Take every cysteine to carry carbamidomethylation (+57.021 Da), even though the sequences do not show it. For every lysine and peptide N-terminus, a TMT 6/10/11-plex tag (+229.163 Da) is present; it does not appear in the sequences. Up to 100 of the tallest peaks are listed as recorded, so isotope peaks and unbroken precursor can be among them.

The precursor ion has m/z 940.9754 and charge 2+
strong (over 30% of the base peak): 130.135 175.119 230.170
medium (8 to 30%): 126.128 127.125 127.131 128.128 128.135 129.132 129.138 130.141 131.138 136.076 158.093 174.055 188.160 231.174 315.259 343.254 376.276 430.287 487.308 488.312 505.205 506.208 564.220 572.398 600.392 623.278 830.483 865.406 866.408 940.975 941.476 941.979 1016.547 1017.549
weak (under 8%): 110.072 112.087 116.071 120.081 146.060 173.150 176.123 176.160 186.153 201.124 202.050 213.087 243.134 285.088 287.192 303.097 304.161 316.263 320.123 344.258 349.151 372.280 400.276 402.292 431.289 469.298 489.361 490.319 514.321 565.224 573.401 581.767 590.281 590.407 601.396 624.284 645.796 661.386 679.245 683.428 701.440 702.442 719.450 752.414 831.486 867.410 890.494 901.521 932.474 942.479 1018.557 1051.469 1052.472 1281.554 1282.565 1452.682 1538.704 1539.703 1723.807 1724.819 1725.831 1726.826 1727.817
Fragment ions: 175.12 -> y1 +R, 304.16 -> y2 +E, 623.28 -> y4 +TW[+31.9898], 865.41 -> y6 +LE, 1051.47 -> y8 +AD, 1281.55 -> y10 +TE, 1538.70 -> y13 +SGI, 343.25 -> b1 +L, 430.29 -> b2 +S, 487.31 -> b3 +G, 600.39 -> b4 +I, 701.44 -> b5 +T, 830.48 -> b6 +E, 901.52 -> b7 +A, 1016.55 -> b8 +D, 158.09 -> y1-NH3, 505.21 -> y3-NH3, 469.30 -> b3-H2O, 683.43 -> b5-H2O, 315.26 -> a1, 402.29 -> a2, 572.40 -> a4, 940.98 -> prec^2, 243.13 -> internal LE, 320.12 -> internal TW[+31.9898], 112.09 -> immonium R-NH3, 230.17 -> tag ion, 126.13 -> reporter ion, 127.13 -> reporter ion, 127.13 -> reporter ion, 128.13 -> reporter ion, 128.14 -> reporter ion, 129.13 -> reporter ion, 129.14 -> reporter ion, 130.14 -> reporter ion, 130.14 -> reporter ion, 131.14 -> reporter ion, 176.12 -> y1 M+1, 231.17 -> tag ion M+1, 316.26 -> a1 M+1, 344.26 -> b1 M+1, 431.29 -> b2 M+1, 488.31 -> b3 M+1, 506.21 -> y3-NH3 M+1, 573.40 -> a4 M+1, 601.40 -> b4 M+1, 624.28 -> y4 M+1, 702.44 -> b5 M+1, 831.49 -> b6 M+1, 866.41 -> y6 M+1, 867.41 -> y6 M+2, 941.48 -> prec^2 M+1, 941.98 -> prec^2 M+2, 942.48 -> prec^2 M+3, 1017.55 -> b8 M+1, 1018.56 -> b8 M+2, 1052.47 -> y8 M+1, 1539.70 -> y13 M+1
Proposed peptide: LSGITEADLETW[+31.9898]ER, 0.90
Modified residues: dioxidation on W12 | Chemical formula: C78[13C]4H130N19[15N]O30 | Intensity explained: 80% | Backbone bonds with an ion: 11 of 13 | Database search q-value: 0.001 | Protein match: LIM and calponin homology domains 1 (Limch1, A0A571BG24) | Protein positions: 560-573 | Species: Mus musculus | Order not fixed by the main ion series: L9-E10, T11-W12

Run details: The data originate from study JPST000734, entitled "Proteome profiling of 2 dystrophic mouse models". The sample is from Mus musculus. Protein cleavage by trypsin. Acquired on Q Exactive with HCD.